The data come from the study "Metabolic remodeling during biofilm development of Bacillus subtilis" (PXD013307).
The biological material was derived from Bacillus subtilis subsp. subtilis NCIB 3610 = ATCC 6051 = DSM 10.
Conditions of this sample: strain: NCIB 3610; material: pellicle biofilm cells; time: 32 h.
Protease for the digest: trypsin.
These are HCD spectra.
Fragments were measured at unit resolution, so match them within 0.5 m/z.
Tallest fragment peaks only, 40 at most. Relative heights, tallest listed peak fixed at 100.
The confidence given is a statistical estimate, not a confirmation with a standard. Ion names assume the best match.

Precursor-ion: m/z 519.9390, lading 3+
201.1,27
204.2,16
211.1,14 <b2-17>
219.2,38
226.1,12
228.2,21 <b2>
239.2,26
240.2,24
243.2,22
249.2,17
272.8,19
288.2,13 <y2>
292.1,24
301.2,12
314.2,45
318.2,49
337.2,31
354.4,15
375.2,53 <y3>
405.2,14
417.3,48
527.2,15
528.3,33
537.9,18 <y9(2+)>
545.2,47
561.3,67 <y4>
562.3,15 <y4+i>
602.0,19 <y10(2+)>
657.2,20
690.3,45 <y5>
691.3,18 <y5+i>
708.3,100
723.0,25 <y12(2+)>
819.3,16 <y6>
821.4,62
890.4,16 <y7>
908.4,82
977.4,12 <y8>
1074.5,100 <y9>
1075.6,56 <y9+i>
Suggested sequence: LNQKPSAEEWSIR (prob. 99%)
Formula: C68H108N20O22
Share of listed intensity explained: 39%
Cleavages seen: 11 of 12
From protein: Uncharacterized protein YuaE (yuaE, O32078)
Species: Bacillus subtilis
Residues the ladder does not order: I12-R13